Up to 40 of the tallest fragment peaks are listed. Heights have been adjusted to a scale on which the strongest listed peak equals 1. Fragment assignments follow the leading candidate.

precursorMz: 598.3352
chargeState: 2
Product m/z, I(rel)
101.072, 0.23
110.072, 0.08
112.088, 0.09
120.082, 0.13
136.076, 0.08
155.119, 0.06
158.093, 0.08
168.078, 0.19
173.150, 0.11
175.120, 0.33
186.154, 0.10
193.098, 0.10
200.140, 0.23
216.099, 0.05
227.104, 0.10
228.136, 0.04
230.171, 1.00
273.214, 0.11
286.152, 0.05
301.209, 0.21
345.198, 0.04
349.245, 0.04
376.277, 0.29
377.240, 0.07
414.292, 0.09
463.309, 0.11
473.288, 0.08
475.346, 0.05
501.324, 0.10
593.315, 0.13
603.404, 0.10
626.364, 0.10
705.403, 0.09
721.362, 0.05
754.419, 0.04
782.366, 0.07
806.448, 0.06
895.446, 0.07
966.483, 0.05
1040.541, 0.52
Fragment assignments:
175.120  y1 +R
782.366  y7
895.446  y8 +L
301.209  b1 +[+229.1629]-A
414.292  b2 +L
501.324  b3 +S
705.403  b5 +FG
806.448  b6 +T
158.093  y1-NH3
286.152  y2-NH3
273.214  a1
112.088  imm(R-NH3)
120.082  imm(F)
Peptide matches: {"[+229.1629]-ALSFGTSQR": 0.99}
Modified residues: a TMT 6/10/11-plex tag on the N-terminus
Chemical formula: C49[13C]4H87N14[15N]O16
Theoretical neutral mass: 1194.6560 Da
Precursor error: -0.1 ppm
Cleavages seen: 6 of 8
From protein: UDP-N-acetylmuramoyl-tripeptide--D-alanyl-D-alanine ligase (murF, Q0K6M0)
Position in protein: 248-256
Measured neutral mass: 1194.656 Da
Order not shown by the fragments: F4-G5, S7-Q8

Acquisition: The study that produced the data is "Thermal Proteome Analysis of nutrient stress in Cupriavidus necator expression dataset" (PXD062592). Sample source (organism): Cupriavidus necator H16. Proteins were cut into peptides with trypsin. Acquisition instrument: Q Exactive. Fragments with a clear isotope pattern were recalculated as singly charged ions.